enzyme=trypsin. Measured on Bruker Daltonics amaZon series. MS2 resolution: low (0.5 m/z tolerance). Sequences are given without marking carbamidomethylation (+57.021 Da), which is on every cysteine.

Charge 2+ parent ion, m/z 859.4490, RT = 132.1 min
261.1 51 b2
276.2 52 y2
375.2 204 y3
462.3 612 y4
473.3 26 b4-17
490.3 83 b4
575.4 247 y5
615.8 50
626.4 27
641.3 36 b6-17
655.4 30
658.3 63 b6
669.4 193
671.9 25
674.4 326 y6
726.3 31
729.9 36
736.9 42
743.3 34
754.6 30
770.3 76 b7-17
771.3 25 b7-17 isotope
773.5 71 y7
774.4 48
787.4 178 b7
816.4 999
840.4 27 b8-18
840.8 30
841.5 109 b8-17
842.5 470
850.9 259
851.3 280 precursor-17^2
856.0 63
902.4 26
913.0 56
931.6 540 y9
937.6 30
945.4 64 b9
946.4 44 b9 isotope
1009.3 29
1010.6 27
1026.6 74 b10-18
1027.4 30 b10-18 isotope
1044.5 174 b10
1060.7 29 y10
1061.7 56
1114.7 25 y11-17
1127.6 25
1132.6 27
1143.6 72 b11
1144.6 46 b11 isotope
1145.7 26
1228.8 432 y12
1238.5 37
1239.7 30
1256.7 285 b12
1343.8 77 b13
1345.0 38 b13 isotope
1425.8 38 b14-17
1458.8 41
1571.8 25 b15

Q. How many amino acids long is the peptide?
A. Residues: 16.

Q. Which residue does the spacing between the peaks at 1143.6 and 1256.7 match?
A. The gap equals 113.1 and corresponds to leucine or isoleucine (L/I), which has a residue mass of 113.1.

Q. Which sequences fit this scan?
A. FLDNPAEASVVLSVEK [high]

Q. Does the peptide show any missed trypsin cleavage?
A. None.